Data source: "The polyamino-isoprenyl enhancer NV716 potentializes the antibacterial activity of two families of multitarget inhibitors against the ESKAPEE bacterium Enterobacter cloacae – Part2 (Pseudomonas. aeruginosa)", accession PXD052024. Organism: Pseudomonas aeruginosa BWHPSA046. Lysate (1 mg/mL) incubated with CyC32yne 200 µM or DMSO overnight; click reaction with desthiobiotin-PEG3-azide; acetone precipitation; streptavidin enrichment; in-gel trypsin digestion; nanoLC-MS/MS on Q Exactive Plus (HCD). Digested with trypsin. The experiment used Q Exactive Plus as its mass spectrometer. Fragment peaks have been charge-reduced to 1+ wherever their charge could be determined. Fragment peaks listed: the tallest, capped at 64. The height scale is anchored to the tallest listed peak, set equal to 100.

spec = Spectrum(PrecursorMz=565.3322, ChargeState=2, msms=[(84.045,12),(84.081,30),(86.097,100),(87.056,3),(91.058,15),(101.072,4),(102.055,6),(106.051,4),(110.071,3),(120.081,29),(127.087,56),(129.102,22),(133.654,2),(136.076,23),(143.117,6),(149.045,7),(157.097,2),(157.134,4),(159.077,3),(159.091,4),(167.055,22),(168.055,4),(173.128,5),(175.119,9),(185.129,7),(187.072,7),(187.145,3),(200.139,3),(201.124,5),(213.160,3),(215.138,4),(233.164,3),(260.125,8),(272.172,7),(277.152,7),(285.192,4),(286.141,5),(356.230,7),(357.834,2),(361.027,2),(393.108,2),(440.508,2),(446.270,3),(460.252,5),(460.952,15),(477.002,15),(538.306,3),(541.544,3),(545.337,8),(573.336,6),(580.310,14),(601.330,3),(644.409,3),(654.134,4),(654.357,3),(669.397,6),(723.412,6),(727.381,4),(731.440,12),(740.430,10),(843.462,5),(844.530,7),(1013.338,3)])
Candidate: DAVLSVVISAR
Conf.: secure, 99%
Modifications: none; Elemental formula: C49H88N14O16; Calculated mass: 1128.6503 Da; Cleavages seen: 7 of 10; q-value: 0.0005; Observed mass: 1128.650 Da; Residues the ladder does not order: D1-A2, I8-A10
Peak assignments: 86.097 = imm. L/I, 159.077 = a2, 175.119 = y1, 187.072 = b2, 286.141 = b3, 446.270 = y4, 545.337 = y5, 644.409 = y6, 731.440 = y7, 844.530 = y8